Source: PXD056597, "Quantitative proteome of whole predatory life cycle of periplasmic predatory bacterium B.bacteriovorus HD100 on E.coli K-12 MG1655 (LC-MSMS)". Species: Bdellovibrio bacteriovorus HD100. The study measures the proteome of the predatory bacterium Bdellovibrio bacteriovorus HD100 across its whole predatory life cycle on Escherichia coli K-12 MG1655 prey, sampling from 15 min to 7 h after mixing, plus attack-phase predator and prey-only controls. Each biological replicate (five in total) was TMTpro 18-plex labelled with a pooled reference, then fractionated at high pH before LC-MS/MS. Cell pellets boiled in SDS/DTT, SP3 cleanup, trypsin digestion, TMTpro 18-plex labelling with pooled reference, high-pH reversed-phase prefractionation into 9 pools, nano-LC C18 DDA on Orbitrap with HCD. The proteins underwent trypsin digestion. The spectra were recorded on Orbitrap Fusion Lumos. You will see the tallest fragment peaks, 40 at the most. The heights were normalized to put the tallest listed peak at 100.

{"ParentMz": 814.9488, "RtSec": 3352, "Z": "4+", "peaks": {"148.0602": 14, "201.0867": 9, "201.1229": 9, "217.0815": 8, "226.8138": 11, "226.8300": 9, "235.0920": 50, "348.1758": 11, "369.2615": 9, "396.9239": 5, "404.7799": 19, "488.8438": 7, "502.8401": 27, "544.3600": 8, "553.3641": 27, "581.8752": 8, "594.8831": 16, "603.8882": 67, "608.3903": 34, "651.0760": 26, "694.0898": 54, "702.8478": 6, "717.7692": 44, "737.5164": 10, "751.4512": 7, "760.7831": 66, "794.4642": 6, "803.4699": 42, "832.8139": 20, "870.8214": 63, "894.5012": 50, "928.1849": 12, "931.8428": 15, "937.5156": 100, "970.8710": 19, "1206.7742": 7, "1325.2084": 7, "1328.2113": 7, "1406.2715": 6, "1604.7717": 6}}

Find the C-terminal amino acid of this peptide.
E = glutamate.

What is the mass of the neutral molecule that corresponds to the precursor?
Using (m/z − 1.00728) × 4, the mass is 3255.766 Da.

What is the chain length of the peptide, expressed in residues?
Number of residues: 22.

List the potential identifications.
(+304.21)-K(+304.21)APVTTPSK(+304.21)QEAEQSDAEVISE, probability 99%

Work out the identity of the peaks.
ion	m/z
y1	148.0602
int(EA)	201.0867
int(VT)	201.1229
y2-H2O	217.0815
y2	235.0920
y3	348.1758
b1^2+	369.2615
b2^2+	404.7799
b4^2+	502.8401
b5-H2O^2+	544.3600
b5^2+	553.3641
b6-H2O^2+	594.8831
b6^2+	603.8882
b9^3+	608.3903
b10^3+	651.0760
b11^3+	694.0898
b12^3+	717.7692
b1	737.5164
b13^3+	760.7831
b14^3+	803.4699
b16^3+	870.8214
b17^3+	894.5012
b18^3+	937.5156
b6	1206.7742

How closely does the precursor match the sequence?
The m/z calculates to 814.9487, so the error is +0.2 ppm.

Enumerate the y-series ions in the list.
y1, y2 and y3.

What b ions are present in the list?
b1, b2, b4, b5, b6, b9, b10, b11, b12, b13, b14, b16, b17 and b18.